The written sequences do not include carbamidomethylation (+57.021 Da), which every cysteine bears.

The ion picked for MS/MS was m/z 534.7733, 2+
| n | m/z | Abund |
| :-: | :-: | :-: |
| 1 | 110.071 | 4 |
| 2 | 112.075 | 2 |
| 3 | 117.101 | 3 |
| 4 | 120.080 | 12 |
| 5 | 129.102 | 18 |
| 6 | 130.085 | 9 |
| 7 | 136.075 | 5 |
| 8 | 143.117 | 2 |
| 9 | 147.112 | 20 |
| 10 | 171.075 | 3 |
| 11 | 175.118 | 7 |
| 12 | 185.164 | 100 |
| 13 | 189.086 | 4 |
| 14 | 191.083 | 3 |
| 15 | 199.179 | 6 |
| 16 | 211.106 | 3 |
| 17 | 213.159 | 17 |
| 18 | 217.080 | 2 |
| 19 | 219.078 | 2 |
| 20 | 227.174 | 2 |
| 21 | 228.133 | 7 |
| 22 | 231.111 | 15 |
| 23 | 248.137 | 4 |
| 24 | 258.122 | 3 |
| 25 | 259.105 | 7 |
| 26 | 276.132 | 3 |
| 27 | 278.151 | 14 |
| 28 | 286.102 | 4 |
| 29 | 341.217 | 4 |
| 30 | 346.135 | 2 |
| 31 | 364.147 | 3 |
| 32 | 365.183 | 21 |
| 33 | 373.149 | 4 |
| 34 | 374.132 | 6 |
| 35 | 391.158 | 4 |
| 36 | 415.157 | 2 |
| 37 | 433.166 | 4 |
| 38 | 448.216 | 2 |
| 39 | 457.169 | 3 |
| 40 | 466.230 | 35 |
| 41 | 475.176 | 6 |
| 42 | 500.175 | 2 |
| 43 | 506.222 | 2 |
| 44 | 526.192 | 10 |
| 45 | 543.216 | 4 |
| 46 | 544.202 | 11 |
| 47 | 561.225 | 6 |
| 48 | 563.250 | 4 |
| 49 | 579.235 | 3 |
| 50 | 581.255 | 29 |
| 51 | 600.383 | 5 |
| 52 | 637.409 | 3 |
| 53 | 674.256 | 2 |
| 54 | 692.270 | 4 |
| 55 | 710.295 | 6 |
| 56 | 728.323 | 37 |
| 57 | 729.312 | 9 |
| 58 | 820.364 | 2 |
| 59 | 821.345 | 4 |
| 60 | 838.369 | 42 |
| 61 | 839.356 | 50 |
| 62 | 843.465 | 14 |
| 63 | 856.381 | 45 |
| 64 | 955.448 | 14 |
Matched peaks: a2 at 185.164 | y7-NH3 at 839.356 | y7 at 856.381 | y7-H2O at 838.369 | y6 at 728.323 | y4 at 466.230 | y5 at 581.255 | y3 at 365.183 | y1 at 147.112 | y1-H2O at 129.102 | b2 at 213.159 | y2 at 278.151 | y8 at 955.448 | imm F at 120.080 | y1-NH3 at 130.085 | internal-VQ at 228.133 | internal-QF-CO at 248.137 | y5-H2O at 563.250 | internal-QFD at 391.158 | internal-TS at 189.086 | b3 at 341.217 | internal-TS-H2O at 171.075 | internal-QF at 276.132 | internal-SM-CO at 191.083 | internal-FDT at 364.147 | internal-DT at 217.080 | internal-SM at 219.078 | internal-FDT-H2O at 346.135 | y4-H2O at 448.216
ID: LVQFDTSMK
Est. probability: 99%
Mods: none
Formula: C47H77N11O15S
Monoisotopic mass: 1067.5321 Da
Mass error: -0.1 ppm
Share of listed intensity explained: 74%
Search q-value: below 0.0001
Protein: Mitochondrial amidoxime reducing component 2 (Mtarc2, Q922Q1)
Taxon: Mus musculus
Order not shown by the fragments: none

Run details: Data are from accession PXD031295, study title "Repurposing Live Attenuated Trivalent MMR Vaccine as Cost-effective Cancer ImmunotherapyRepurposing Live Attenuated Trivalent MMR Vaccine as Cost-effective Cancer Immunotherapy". The sample was taken from Mus musculus. Experimental condition: strain: Hepa 1-6 syngeneic tumor; material: tumor tissue, formalin-fixed paraffin-embedded. The protease here was trypsin. Run on Orbitrap Exploris 480.